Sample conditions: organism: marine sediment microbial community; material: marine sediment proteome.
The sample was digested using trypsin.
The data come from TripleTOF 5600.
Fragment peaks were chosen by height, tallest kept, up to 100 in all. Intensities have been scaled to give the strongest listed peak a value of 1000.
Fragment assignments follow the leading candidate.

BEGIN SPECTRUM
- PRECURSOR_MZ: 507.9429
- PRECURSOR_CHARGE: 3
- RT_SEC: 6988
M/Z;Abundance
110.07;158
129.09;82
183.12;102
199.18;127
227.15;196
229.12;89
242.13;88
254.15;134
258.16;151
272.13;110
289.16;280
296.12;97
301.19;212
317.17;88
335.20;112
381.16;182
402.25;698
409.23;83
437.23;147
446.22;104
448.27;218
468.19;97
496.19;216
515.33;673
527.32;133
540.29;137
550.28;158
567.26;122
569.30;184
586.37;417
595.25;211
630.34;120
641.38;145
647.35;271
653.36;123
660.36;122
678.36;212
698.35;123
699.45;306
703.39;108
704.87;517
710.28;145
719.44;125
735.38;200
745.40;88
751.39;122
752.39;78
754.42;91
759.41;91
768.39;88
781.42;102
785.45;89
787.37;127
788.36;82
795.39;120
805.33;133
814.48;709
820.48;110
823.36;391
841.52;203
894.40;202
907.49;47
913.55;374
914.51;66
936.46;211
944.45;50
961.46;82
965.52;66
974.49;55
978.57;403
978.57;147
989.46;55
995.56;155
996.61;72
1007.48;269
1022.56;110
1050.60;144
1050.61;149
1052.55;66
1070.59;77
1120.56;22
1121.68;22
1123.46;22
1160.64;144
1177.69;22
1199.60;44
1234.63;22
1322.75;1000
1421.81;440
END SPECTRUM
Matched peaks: y2 = 289.16, y3 = 402.25, y4 = 515.33, y5 = 586.37, y6 = 699.45, y7 = 814.48, y8 = 913.55, y9 = 1050.60, y11 2+ = 647.35, y12 2+ = 704.87, b2 = 229.12, b7 = 823.36, b8 = 936.46, b9 = 1007.48, b10 = 1120.56, y2-NH3 = 272.13, y8-H2O 2+ = 448.27, y10-H2O = 1160.64, b9-H2O = 989.46, int(DQH) = 381.16, Imm-H = 110.07
Sequence: LDDQHVDLALLNR
ID confidence: highly likely, 90%
Could also be: -
PTMs: none; Calculated mass: 1520.7947 Da; Precursor error: +8.0 ppm; Bond coverage: 10 of 12; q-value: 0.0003; Residues whose order the peaks leave open: D3-Q4, N12-R13